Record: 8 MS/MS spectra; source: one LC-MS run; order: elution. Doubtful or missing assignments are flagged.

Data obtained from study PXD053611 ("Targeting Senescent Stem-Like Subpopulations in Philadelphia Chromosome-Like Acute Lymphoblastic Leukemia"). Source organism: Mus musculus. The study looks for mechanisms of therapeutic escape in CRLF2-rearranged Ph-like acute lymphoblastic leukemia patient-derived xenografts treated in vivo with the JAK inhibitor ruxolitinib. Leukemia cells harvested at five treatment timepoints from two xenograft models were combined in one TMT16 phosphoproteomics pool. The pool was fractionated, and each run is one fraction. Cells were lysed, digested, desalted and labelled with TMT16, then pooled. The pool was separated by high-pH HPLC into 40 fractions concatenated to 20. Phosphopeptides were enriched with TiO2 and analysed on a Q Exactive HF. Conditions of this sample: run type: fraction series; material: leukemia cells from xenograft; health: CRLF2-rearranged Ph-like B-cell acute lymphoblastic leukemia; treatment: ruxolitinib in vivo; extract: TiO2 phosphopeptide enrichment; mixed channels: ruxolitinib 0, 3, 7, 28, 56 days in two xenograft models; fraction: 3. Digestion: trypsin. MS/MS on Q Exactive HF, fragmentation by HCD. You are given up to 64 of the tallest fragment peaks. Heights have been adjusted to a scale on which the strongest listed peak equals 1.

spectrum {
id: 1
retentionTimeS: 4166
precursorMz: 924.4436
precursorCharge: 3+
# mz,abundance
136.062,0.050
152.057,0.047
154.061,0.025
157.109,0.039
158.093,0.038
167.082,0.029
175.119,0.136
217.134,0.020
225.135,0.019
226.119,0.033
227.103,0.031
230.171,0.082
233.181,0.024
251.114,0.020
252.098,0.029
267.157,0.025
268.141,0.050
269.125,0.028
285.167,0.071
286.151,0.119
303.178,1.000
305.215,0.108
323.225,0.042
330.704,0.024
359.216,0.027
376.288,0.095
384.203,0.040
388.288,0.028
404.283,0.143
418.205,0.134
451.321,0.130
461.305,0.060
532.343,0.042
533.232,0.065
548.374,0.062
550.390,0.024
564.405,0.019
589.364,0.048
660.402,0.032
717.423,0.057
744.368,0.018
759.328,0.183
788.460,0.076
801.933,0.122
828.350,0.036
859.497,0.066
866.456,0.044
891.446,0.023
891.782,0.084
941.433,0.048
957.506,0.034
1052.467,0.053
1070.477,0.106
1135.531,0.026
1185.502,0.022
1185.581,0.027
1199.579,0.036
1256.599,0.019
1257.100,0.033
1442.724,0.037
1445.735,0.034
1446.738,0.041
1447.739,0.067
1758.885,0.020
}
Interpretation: [TMTpro]-VGAGAGAAPFREVDEIS[Phospho]PEDDQR with an M+1 precursor
Confidence in the match: 99%
Interpreted peaks: 157.109 y1-H2O, 158.093 y1-NH3, 175.119 y1, 227.103 internal PE, 285.167 y2-H2O, 286.151 y2-NH3, 303.178 y2, 305.215 cleaved tag, 376.288 a1, 404.283 b1, 418.205 y3, 461.305 b2, 532.343 b3, 533.232 y4, 589.364 b4, 660.402 b5, 717.423 b6, 744.368 internal PFREVD, 759.328 y6, 788.460 b7, 801.933 b14^2, 828.350 y7-H3PO4, 859.497 b8, 866.456 b15^2, 891.446 precursor-H3PO4^3, 891.782 precursor-H3PO4^3 isotope, 941.433 y8-H3PO4, 957.506 b17-H3PO4^2, 1070.477 y9-H3PO4, 1185.502 y10-H3PO4, 1185.581 b21-H3PO4^2

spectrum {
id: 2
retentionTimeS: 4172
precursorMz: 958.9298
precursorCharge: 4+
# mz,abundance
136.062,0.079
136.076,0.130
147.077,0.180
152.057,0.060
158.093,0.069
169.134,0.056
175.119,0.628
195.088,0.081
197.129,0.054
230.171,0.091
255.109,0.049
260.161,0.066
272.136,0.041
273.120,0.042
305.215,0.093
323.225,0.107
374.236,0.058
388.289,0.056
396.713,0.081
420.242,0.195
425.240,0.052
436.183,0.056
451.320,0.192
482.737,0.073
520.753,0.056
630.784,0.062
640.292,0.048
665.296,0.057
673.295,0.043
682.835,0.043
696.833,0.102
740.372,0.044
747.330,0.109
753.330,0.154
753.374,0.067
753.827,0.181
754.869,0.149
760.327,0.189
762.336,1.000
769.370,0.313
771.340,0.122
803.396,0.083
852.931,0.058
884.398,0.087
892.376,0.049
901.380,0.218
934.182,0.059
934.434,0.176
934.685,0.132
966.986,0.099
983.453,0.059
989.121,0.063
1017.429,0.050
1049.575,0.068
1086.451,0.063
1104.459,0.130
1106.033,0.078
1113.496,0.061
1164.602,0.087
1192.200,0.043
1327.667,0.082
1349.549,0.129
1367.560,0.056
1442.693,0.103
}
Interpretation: [TMTpro]-DSFDDRGPSLNPVLDYDHGS[Phospho]RSQESGYYDR with an M+1 precursor
Confidence in the match: 90%
Could also be: [TMTpro]-DSFDDRGPSLNPVLDYDHGSRS[Phospho]QESGYYDR with an M+1 precursor, 5%
Positional isomers that this scan does not fully resolve.
Interpreted peaks for the first candidate: 136.076 immonium Y, 158.093 y1-NH3, 169.134 internal PV-CO, 175.119 y1, 195.088 internal HG, 197.129 internal PV, 272.136 y2-H2O, 273.120 y2-NH3, 305.215 cleaved tag, 420.242 b1, 425.240 internal PVLD, 436.183 y3-NH3, 520.753 b6^2, 630.784 y10^2, 665.296 y11-H3PO4^2, 673.295 y5, 754.869 b11^2, 760.327 y6, 762.336 y13-H3PO4^2, 769.370 b4, 803.396 b12^2, 852.931 b13^2, 884.398 b5, 901.380 y15-H3PO4^2, 934.182 precursor-H3PO4^4, 934.434 precursor-H3PO4^4 isotope, 934.685 precursor-H3PO4^4 2nd isotope, 966.986 b15^2, 1017.429 y8, 1086.451 y9-H2O, 1104.459 y9, 1106.033 b17^2, 1113.496 y19-H3PO4^2

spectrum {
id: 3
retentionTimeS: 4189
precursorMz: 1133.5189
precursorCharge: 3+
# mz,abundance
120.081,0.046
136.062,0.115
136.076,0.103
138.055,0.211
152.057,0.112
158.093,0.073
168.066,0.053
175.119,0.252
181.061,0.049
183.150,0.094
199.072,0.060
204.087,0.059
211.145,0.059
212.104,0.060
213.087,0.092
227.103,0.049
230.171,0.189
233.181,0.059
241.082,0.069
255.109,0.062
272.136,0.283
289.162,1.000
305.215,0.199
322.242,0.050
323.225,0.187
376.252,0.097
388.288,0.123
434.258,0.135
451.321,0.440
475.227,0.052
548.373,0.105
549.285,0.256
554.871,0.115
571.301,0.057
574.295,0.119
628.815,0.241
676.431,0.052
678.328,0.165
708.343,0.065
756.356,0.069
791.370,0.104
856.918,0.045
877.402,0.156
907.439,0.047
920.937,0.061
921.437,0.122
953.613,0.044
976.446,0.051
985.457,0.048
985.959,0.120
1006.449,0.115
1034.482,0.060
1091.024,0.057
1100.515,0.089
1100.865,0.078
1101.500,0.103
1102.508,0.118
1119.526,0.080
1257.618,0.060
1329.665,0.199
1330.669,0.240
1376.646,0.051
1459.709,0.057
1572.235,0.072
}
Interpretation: [TMTpro]-EDEIRGHDEGS[Phospho]SLEEPLIESSEVADNR with an M+2 precursor
Confidence in the match: 95%
Could also be: [TMTpro]-EDEIRGHDEGSS[Phospho]LEEPLIESSEVADNR with an M+2 precursor, 5%
Positional isomers that this scan does not fully resolve.
Interpreted peaks for the first candidate: 158.093 y1-NH3, 175.119 y1, 183.150 internal PL-CO, 211.145 internal PL, 227.103 internal EP, 272.136 y2-NH3, 289.162 y2, 305.215 cleaved tag, 434.258 b1, 475.227 y4, 549.285 b2, 571.301 b7^2, 574.295 y5, 628.815 b8^2, 678.328 b3, 756.356 b11-H3PO4^2, 877.402 y8, 920.937 b14-H3PO4^2, 921.437 b14-H3PO4^2 isotope, 985.457 b15-H3PO4^2, 985.959 b15-H3PO4^2 isotope, 1006.449 y9, 1102.508 y10-NH3, 1119.526 y10, 1329.665 y12, 1330.669 y12 isotope

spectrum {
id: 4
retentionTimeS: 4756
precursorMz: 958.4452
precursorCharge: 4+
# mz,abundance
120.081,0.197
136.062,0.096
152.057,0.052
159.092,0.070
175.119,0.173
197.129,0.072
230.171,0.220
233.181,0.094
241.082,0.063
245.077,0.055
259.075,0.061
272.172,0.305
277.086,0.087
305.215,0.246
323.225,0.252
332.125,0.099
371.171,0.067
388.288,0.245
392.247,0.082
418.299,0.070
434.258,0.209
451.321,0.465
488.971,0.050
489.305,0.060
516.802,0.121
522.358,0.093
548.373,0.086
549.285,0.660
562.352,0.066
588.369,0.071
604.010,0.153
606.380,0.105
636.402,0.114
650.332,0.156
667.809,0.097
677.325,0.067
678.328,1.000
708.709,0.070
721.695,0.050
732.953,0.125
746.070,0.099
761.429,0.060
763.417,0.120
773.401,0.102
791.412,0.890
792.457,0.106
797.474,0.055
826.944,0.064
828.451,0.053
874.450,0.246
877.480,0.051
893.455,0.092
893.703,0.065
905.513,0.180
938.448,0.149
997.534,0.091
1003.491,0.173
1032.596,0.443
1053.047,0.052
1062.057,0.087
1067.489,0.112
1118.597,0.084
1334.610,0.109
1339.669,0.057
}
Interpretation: [TMTpro]-EDELM[Oxidation]EFS[Phospho]DLES[Phospho]DSEEK[TMTpro]PC[Carbamidomethyl]AK[TMTpro]PR with an M+1 precursor
Confidence in the match: 95%
Interpreted peaks: 120.081 immonium F, 175.119 y1, 245.077 internal DE, 259.075 internal M[Oxidation]E-H2O, 272.172 y2, 277.086 internal M[Oxidation]E, 305.215 cleaved tag, 434.258 b1, 488.971 y7^3, 489.305 y7^3 isotope, 516.802 y6^2, 549.285 b2, 562.352 internal EK[TMTpro], 604.010 y10^3, 650.332 a3, 678.328 b3, 732.953 y7^2, 761.429 internal K[TMTpro]PC[Carbamidomethyl]A, 763.417 a4, 773.401 b4-H2O, 791.412 b4, 797.474 y8^2, 874.450 b5-CH4SO, 905.513 y10^2, 938.448 b5, 997.534 y12-H3PO4^2, 1003.491 b6-CH4SO, 1032.596 y6, 1062.057 y13-H3PO4^2, 1067.489 b6, 1118.597 y14-H3PO4^2

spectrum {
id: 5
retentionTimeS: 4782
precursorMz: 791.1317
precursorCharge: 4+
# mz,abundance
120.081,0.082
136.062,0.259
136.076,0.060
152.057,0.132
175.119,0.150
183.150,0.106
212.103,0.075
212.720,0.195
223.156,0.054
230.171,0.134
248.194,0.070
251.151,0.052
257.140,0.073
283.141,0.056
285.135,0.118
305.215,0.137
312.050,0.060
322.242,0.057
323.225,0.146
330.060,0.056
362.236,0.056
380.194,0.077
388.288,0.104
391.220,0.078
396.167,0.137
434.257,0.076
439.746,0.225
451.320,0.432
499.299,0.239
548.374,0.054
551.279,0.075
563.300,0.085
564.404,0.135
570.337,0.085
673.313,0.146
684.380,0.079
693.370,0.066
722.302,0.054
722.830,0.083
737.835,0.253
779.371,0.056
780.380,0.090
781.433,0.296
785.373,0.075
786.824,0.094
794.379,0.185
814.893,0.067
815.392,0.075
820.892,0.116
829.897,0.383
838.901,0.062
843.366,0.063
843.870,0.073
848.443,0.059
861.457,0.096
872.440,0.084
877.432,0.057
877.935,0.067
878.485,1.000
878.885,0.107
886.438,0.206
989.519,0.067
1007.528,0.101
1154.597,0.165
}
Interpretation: [TMTpro]-EEERPSS[Phospho]EDEIALHFEPPNAPLNR with an M+1 precursor
Confidence in the match: 50%
Could also be: [TMTpro]-EEERPS[Phospho]SEDEIALHFEPPNAPLNR with an M+1 precursor, 45%
Positional isomers that this scan does not fully resolve.
Interpreted peaks for the first candidate: 120.081 immonium F, 175.119 y1, 212.103 internal PN, 223.156 internal LH-CO, 251.151 internal LH, 257.140 internal HF-CO, 283.141 internal PNA, 285.135 internal HF, 305.215 cleaved tag, 380.194 internal PPNA, 391.220 y7^2, 434.257 b1, 439.746 y8^2, 499.299 y4, 551.279 b7-H3PO4^2, 563.300 b2, 570.337 y5, 673.313 b9-H3PO4^2, 684.380 y6, 722.302 b9^2, 737.835 b10-H3PO4^2, 781.433 y7, 786.824 b10^2, 794.379 b11-H3PO4^2, 829.897 b12-H3PO4^2, 843.366 b11^2, 843.870 b11^2 isotope, 848.443 b4, 861.457 y8-NH3, 878.485 y8, 878.885 b12^2, 886.438 b13-H3PO4^2, 989.519 y9-H2O, 1007.528 y9, 1154.597 y10

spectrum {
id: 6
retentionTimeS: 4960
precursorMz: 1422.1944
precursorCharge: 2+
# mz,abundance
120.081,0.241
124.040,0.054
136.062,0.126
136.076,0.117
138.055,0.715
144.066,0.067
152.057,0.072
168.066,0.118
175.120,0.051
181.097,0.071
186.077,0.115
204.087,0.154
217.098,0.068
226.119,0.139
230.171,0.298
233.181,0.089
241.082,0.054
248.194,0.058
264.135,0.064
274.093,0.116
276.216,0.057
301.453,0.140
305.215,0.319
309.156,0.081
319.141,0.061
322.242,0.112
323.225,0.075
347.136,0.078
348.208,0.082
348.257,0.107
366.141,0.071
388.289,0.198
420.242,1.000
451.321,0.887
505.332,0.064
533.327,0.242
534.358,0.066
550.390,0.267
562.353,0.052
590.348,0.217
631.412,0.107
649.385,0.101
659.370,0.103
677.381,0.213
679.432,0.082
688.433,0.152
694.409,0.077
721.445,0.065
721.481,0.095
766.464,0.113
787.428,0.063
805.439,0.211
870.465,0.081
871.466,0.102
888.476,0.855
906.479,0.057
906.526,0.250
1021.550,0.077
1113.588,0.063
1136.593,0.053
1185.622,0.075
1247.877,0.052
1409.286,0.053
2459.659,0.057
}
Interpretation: [TMTpro]-DLGSQT[Phospho]PQALTFNDGM[Oxidation]SEVK[TMTpro] with an M+1 precursor
Confidence in the match: 65%
Could also be: [TMTpro]-DLGSQTPQALT[Phospho]FNDGM[Oxidation]SEVK[TMTpro] with an M+1 precursor, 20%; [TMTpro]-DLGSQTPQALT[Phospho]FN[Deamidated]DGM[Oxidation]SEVK[TMTpro], 5%
Interpreted peaks for the first candidate: 120.081 immonium F, 226.119 internal PQ, 305.215 cleaved tag, 420.242 b1, 451.321 y1, 505.332 a2, 533.327 b2, 550.390 y2, 562.353 a3, 590.348 b3, 649.385 a4, 659.370 b4-H2O, 677.381 b4, 679.432 y3, 766.464 y4, 787.428 b5-H2O, 805.439 b5, 888.476 b6-H3PO4, 906.526 y6-CH4SO, 1021.550 y7-CH4SO, 1113.588 b8-H3PO4

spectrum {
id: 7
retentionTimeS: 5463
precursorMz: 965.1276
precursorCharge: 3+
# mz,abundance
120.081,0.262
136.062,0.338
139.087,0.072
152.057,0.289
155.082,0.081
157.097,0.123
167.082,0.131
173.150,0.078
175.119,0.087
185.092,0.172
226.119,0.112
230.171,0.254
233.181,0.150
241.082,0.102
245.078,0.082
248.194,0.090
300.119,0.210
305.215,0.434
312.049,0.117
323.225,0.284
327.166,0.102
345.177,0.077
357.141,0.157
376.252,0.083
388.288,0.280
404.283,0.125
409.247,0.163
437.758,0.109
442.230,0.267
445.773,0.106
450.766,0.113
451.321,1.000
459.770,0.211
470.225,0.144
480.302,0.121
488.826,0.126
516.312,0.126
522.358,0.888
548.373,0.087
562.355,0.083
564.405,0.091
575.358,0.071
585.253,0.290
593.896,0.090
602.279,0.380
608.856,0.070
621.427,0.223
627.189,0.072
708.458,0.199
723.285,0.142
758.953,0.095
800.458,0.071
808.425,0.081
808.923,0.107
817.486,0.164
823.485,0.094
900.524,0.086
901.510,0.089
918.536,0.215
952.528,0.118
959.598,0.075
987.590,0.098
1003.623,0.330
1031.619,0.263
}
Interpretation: [TMTpro]-RNLETLPSFS[Phospho]S[Phospho]DEEDSVAK[TMTpro] with an M+1 precursor
Confidence in the match: 50%
Could also be: [TMTpro]-RNLETLPS[Phospho]FSS[Phospho]DEEDSVAK[TMTpro] with an M+1 precursor, 25%; [TMTpro]-RNLETLPS[Phospho]FS[Phospho]SDEEDSVAK[TMTpro] with an M+1 precursor, 25%
Positional isomers that this scan does not fully resolve.
Interpreted peaks for the first candidate: 120.081 immonium F, 305.215 cleaved tag, 409.247 b4^2, 450.766 b5-H2O^2, 451.321 y1, 459.770 b5^2, 516.312 b6^2, 522.358 y2, 575.358 b2, 621.427 y3, 708.458 y4, 800.458 b4-NH3, 817.486 b4, 823.485 y5, 900.524 b5-H2O, 901.510 b5-NH3, 918.536 b5, 952.528 y6, 1003.623 a6, 1031.619 b6

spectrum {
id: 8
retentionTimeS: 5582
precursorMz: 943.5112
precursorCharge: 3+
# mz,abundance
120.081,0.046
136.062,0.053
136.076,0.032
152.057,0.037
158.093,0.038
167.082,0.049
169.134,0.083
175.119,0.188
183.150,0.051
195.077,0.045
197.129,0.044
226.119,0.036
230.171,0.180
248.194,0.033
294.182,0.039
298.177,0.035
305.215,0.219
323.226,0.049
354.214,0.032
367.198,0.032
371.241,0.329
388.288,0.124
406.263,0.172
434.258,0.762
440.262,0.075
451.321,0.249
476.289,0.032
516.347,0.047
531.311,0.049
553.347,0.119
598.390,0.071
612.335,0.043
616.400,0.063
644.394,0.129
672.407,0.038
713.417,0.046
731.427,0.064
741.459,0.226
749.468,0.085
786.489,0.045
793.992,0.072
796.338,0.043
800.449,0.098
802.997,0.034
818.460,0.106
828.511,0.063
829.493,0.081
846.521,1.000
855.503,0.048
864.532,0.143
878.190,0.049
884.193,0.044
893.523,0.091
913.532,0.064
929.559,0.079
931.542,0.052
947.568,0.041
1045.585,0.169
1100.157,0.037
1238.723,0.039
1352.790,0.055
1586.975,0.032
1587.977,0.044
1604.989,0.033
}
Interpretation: [TMTpro]-EPLSSINPQK[TMTpro]T[Phospho]PPVLS[Phospho]PVR with an M+1 precursor
Confidence in the match: 98%
Interpreted peaks: 158.093 y1-NH3, 169.134 internal PV-CO, 175.119 y1, 197.129 internal PV, 226.119 internal PQ, 294.182 internal PPV, 298.177 internal PLS, 305.215 cleaved tag, 354.214 y3-NH3, 371.241 y3, 406.263 a1, 434.258 b1, 440.262 y4-H3PO4, 531.311 b2, 553.347 y5-H3PO4, 612.335 internal PLSSIN, 616.400 a3, 644.394 b3, 713.417 b4-H2O, 731.427 b4, 749.468 y7-H3PO4, 800.449 b5-H2O, 818.460 b5, 846.521 y8-H3PO4, 893.523 b11-H3PO4^2, 913.532 b6-H2O, 931.542 b6, 1045.585 b7